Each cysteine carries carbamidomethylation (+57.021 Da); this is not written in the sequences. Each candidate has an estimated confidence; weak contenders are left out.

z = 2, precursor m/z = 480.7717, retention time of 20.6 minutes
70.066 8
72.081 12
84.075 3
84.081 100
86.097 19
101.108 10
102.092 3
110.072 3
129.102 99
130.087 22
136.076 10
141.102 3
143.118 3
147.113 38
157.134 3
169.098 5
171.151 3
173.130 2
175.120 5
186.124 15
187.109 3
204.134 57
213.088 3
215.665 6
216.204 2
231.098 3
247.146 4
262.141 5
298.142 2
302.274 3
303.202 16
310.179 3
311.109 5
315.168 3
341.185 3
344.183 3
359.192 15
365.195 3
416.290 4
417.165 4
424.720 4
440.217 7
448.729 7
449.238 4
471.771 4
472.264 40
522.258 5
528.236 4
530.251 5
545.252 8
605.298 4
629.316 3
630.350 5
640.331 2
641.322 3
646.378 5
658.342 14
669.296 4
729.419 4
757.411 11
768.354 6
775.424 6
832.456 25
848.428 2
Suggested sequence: KGETEIVGK
Est. probability: 0.99
Molecular formula: C41H73N11O15; Calculated mass: 959.5288 Da; Error: +0.1 ppm; Explained intensity: 76%; Bonds covered: 6 of 8; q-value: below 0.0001; Protein: 60S ribosomal protein L10A (Esi_0005_0219, D8LNU8); Neutral mass: 959.529 Da; Order not fixed by the main ion series: K1-G2, T4-E5
Ions assigned: 72.081 [immonium V], 84.081 [immonium K-17], 86.097 [immonium L/I], 101.108 [a1], 129.102 [y1-18], 130.087 [y1-17], 147.113 [y1], 169.098 [b2-17], 186.124 [b2], 187.109 [y2-17], 204.134 [y2], 213.088 [int(ET-18)], 231.098 [int(ET)], 298.142 [b3-17], 303.202 [y3], 315.168 [b3], 344.183 [int(TEI)], 416.290 [y4], 417.165 [int(GETE)], 471.771 [p-18^2], 472.264 [p-17^2], 528.236 [b5-17], 545.252 [b5], 630.350 [a6], 640.331 [b6-18], 641.322 [b6-17], 646.378 [y6], 658.342 [b6], 729.419 [a7], 757.411 [b7], 775.424 [y7]

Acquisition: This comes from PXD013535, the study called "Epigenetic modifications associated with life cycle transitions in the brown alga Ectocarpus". Material from Ectocarpus siliculosus was analysed. The proteins were cleaved with trypsin. Instrument = Q Exactive HF-X; fragmentation = HCD.